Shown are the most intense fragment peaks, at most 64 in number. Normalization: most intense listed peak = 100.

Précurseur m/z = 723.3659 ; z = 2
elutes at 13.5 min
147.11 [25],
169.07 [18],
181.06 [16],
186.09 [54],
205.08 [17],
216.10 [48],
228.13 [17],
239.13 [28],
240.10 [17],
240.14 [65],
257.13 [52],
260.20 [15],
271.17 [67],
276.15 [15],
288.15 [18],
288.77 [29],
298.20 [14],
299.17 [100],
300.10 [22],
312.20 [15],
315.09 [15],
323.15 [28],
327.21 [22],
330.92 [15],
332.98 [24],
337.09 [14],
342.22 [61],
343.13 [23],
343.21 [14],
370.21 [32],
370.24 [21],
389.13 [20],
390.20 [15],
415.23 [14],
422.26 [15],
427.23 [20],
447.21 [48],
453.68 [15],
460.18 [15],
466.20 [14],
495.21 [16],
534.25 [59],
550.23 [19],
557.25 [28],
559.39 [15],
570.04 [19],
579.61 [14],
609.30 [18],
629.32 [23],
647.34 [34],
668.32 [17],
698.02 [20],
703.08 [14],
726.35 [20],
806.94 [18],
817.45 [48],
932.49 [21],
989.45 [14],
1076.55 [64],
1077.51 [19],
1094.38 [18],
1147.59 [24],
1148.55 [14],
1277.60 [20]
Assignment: AGGLAGSDGLLSGNEK (almost certain)
Modifications: none; Elemental formula: C59H100N18O24; Calculated mass: 1444.7158 Da; Precursor error: +1.0 ppm; Backbone bonds with an ion: 8 of 15; Precursor neutral mass: 1444.717 Da; Stretches of unproven order: A1-L4, S7-D8, G9-L10, N14-K16
Annotation:
228.13 internal-GGL
299.17 b_4
342.22 a_5
370.21 b_5
390.20 y_3
427.23 b_6
447.21 y_4
534.25 y_5
629.32 y_6-H2O
647.34 y_6
817.45 y_8

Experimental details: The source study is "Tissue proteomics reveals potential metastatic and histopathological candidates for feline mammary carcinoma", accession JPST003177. Conditions of this sample: organism: Felis catus; health: feline mammary carcinoma. Protease used: trypsin.